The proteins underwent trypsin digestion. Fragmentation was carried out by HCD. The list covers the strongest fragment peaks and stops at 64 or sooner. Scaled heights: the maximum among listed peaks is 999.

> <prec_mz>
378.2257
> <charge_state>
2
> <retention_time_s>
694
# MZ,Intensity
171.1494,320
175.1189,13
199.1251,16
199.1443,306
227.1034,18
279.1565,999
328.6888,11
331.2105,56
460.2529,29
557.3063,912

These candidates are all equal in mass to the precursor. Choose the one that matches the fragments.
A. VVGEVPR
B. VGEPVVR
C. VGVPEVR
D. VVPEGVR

Candidate D. The matched b and y ions number 5 for A, 2 for B, 2 for C and 7 for D.

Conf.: 99%
Peak annotations:
175.1189  y1
331.2105  y3
460.2529  y4
557.3063  y5
279.1565  y5 2+
328.6888  y6 2+
199.1443  b2
171.1494  a2
227.1034  int. PE